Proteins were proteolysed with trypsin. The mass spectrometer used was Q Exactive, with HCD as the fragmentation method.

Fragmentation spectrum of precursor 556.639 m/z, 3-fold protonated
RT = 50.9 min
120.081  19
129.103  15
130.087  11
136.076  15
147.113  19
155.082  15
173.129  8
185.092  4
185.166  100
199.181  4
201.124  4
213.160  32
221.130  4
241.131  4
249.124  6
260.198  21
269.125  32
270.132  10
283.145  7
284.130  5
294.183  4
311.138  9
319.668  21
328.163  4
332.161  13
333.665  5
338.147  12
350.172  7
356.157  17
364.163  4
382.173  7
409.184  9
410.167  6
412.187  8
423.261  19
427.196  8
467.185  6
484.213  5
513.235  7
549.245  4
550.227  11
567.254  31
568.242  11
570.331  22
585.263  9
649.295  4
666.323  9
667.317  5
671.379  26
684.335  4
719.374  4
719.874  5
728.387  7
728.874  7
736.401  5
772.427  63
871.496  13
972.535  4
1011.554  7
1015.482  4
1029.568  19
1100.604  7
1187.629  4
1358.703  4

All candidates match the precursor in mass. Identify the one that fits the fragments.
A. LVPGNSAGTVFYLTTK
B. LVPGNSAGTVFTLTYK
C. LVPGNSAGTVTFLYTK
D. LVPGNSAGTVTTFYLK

LVPGNSAGTVTTFYLK, option D. b and y ions with a match: 10 for A, 10 for B, 11 for C and 14 for D.

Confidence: 0.99
Peaks accounted for:
120.081  imm F
129.103  y1-H2O+
130.087  y1-NH3+
136.076  imm Y
147.113  y1+
155.082  int PG
173.129  int TV-CO
185.166  a2+
201.124  int TV
213.160  b2+
221.130  int TF-CO
249.124  int TF
260.198  y2+
269.125  int PGN
283.145  int FY-CO
311.138  int FY
332.161  int TTF-H2O
350.172  int TTF
356.157  int PGNS
412.187  int TFY
423.261  y3+
427.196  int PGNSA
484.213  int PGNSAG
513.235  int TTFY
570.331  y4+
671.379  y5+
719.374  y14-H2O++
719.874  y14-NH3++
728.387  y14++
772.427  y6+
871.496  y7+
972.535  y8+
1011.554  y9-H2O+
1029.568  y9+
1100.604  y10+
1187.629  y11+
1358.703  y13+